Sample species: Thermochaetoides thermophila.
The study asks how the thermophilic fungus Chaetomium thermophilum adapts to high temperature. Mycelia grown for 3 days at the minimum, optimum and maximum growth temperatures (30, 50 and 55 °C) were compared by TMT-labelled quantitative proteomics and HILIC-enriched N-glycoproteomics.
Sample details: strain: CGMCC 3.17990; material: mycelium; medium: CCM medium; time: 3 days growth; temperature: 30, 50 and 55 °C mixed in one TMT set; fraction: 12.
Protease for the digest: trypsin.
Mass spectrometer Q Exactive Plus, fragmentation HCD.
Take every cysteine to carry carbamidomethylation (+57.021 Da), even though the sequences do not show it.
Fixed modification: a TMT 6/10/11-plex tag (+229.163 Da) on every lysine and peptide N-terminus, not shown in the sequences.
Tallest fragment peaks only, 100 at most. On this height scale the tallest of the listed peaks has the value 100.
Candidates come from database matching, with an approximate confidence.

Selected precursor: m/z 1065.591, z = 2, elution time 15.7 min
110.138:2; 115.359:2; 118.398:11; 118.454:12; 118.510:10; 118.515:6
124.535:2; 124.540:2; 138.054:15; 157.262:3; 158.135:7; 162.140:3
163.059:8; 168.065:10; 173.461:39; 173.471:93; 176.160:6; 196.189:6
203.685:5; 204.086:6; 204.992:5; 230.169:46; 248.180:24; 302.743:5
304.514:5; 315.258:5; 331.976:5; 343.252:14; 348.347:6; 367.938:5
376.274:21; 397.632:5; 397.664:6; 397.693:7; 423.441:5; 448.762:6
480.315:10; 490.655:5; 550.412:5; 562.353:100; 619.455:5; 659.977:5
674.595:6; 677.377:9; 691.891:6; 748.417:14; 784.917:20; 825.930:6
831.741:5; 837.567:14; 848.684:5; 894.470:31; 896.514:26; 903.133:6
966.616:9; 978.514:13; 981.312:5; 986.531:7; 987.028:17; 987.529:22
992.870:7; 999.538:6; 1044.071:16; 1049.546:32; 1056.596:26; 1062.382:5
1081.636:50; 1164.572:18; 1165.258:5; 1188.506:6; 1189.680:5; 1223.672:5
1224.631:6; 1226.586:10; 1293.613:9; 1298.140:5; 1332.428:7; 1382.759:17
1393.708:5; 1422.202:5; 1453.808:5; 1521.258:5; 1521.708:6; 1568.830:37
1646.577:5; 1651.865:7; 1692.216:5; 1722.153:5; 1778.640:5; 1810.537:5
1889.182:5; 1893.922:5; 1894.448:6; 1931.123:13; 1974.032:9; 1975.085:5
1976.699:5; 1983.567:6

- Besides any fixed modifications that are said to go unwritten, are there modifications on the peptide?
  No.

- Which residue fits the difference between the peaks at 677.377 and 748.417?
  The peaks are 71.040 apart, matching alanine (A) with residue mass 71.037.

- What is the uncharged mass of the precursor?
  Multiplying (m/z − 1.00728) by 2 gives a neutral mass of 2129.167 Da.

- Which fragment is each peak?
  376.274 is y1; 562.353 is y2; 677.377 is y3; 748.417 is y4; 978.514 is y6; 1049.546 is y7; 1164.572 is y8; 1293.613 is y9; 825.930 is y10 2+; 894.470 is y11 2+; 343.252 is b1; 480.315 is b2; 837.567 is b3; 966.616 is b4; 1081.636 is b5; 1382.759 is b8; 691.891 is b8 2+; 1453.808 is b9; 1568.830 is b10; 784.917 is b10 2+; 315.258 is a1; 1056.596 is parent-H2O 2+; 230.169 is intact tag

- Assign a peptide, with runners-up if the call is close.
  LHKEDATEADWK (very high)

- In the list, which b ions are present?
  b1, b2, b3, b4, b5, b8, b9 and b10.

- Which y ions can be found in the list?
  y1, y2, y3, y4, y6, y7, y8, y9, y10 and y11.